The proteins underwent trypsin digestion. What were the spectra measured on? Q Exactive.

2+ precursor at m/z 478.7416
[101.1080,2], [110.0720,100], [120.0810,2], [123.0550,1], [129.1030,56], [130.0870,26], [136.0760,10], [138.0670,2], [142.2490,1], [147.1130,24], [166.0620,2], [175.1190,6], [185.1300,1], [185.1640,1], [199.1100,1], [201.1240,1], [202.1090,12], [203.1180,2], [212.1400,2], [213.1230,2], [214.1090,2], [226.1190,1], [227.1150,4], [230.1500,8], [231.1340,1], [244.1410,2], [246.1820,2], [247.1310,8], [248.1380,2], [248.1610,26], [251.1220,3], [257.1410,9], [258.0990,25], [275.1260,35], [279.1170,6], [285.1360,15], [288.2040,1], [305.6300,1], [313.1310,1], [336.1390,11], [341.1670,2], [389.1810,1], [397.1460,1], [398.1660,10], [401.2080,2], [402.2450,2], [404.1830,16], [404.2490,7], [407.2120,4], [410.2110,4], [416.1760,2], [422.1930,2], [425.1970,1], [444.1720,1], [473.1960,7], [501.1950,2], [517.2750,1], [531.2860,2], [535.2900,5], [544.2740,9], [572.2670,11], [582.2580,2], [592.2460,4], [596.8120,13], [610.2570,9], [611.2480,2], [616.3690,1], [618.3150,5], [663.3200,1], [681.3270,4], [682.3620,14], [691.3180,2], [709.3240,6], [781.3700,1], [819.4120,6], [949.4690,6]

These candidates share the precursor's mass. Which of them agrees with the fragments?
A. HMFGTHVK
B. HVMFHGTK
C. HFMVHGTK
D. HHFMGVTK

Answer: D
Count the b and y ions that match: 6 for A, 5 for B, 7 for C and 12 for D.

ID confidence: 0.99
Fragment ions: 147.1130 y1, 248.1610 y2, 404.2490 y4, 535.2900 y5, 682.3620 y6, 819.4120 y7, 410.2110 y7++, 275.1260 b2, 422.1930 b3, 610.2570 b5, 305.6300 b5++, 709.3240 b6, 129.1030 y1-H2O, 130.0870 y1-NH3, 230.1500 y2-H2O, 231.1340 y2-NH3, 517.2750 y5-H2O, 401.2080 y7-H2O++, 404.1830 b3-H2O, 592.2460 b5-H2O, 691.3180 b6-H2O, 247.1310 a2, 582.2580 a5, 681.3270 a6, 201.1240 VT internal, 251.1220 FM-CO internal, 257.1410 HF-CO internal, 279.1170 FM internal, 285.1360 HF internal, 336.1390 FMG internal, 416.1760 HFM internal, 473.1960 HFMG internal, 101.1080 immonium K, 110.0720 immonium H, 120.0810 immonium F